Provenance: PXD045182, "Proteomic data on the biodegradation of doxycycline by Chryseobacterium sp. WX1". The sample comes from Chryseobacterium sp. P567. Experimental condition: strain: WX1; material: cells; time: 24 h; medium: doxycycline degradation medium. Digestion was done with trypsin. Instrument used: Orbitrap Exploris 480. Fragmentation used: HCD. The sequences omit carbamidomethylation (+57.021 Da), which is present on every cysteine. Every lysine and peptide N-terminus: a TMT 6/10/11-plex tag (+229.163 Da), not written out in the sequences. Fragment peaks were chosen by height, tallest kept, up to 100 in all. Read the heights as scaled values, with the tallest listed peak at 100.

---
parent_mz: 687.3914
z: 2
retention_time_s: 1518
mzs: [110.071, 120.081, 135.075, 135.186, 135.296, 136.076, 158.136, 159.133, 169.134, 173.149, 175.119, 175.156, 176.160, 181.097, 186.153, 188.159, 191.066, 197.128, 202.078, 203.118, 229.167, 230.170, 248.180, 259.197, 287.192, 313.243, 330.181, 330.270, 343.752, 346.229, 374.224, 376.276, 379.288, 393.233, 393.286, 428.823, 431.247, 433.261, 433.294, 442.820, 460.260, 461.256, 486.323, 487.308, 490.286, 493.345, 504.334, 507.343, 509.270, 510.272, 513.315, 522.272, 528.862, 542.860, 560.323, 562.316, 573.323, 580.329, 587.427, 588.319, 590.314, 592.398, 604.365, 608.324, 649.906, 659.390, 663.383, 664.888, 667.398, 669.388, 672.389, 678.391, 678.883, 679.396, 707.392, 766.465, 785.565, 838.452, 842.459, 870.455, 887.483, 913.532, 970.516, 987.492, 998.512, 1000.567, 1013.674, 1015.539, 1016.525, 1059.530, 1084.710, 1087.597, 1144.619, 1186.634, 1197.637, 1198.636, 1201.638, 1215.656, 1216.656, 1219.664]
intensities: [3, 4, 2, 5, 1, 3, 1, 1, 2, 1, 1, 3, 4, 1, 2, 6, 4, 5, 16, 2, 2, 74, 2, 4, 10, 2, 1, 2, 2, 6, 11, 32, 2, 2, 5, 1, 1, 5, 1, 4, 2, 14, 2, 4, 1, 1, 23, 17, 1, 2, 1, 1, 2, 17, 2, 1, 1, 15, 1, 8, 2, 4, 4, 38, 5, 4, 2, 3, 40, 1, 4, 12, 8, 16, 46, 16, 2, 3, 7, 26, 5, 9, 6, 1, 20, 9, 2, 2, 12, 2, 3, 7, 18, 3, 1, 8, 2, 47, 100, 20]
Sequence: GSSFVYQK
ID confidence: 90%
Other candidates: -
Molecular formula: C58[13C]8H102N12[15N]2O17
Calculated mass: 1372.7756 Da
Precursor mass error: -5.4 ppm
Intensity explained: 54%
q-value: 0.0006
Neutral mass: 1372.768 Da
Residues whose order the peaks leave open: none
Assignments:
y1: 376.276
y2: 504.334
y3: 667.398
y4: 766.465
y5: 913.532
y6: 1000.567
y7: 1087.597
b1: 287.192
b2: 374.224
b3: 461.256
b4: 608.324
b5: 707.392
b6: 870.455
b7: 998.512
y2-H2O: 486.323
y2-NH3: 487.308
b4-H2O: 590.314
a1: 259.197
a2: 346.229
a3: 433.261
a4: 580.329
a5: 679.396
a6: 842.459
a7: 970.516
precursor-H2O^2+: 678.391
precursor-NH3^2+: 678.883
immonium F: 120.081
immonium Y: 136.076
cleaved tag: 230.170